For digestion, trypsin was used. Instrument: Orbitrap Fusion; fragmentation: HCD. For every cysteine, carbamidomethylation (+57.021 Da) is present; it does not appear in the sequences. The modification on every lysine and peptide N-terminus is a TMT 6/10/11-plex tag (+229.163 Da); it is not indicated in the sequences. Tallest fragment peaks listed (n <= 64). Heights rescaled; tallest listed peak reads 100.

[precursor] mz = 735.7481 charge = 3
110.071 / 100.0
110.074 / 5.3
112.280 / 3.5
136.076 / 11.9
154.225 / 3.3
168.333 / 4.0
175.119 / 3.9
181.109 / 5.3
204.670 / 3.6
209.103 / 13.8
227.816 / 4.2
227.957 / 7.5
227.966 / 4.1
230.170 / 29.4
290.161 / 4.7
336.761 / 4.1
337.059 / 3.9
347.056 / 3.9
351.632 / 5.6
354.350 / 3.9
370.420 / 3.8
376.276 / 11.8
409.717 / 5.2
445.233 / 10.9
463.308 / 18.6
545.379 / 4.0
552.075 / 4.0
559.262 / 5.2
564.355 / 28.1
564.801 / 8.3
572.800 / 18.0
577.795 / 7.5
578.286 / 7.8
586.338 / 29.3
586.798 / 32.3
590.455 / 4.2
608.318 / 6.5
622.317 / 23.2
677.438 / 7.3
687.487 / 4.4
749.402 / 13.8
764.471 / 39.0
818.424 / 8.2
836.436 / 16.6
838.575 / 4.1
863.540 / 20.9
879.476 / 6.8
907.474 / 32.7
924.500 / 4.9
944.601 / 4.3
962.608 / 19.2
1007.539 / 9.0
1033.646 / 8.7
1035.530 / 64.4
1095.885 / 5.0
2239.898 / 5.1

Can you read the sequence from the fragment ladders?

The precursor, m/z 735.7481 with charge state 3+, has neutral mass 2204.222 Da.

Take water plus a proton (19.018) as the start and read the y series from the C-terminus:
y1 376.276: +357.258 = K(+229.16)
y2 463.308: +87.032 = S
y3 564.355: +101.047 = T
y4 677.438: +113.083 = L/I
y5 764.471: +87.033 = S
y6 863.540: +99.069 = V
y7 962.608: +99.068 = V
y8 1033.646: +71.038 = A
From the last y ion up to MH+: 1171.58 = a gap of unknown composition

b ions, from the N-terminus, starting at a proton (1.007):
b(n) 586.338: +585.331 = a gap of unknown composition
b(n) 749.402: +163.064 = Y
b(n) 836.436: +87.034 = S
b(n) 907.474: +71.038 = A
b(n) 1035.530: +128.056 = Q

The complement of y 1033.646 lies 137.06 from b 1035.530: H

Result: {585.331}YSAQHAVVSLTSK, incomplete where a mass is shown. Mass does not tell L from I, so L stands for either.

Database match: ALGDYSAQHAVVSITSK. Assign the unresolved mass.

[+229.1629]-ALGD accounts for the 585.331 gap (calc. 585.333).
The peptide's calculated mass is 2204.221 Da.

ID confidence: confident
Annotation:
- 110.071: imm(H)
- 136.076: imm(Y)
- 181.109: int HA-CO
- 209.103: int HA
- 230.170: cleaved tag
- 376.276: y1
- 463.308: y2
- 564.355: y3
- 577.795: b9-H2O++
- 578.286: b9-NH3++
- 586.338: b4
- 586.798: b9++
- 622.317: b10++
- 677.438: y4
- 749.402: b5
- 764.471: y5
- 818.424: b6-H2O
- 836.436: b6
- 863.540: y6
- 879.476: a7
- 907.474: b7
- 944.601: y7-H2O
- 962.608: y7
- 1007.539: a8
- 1033.646: y8
- 1035.530: b8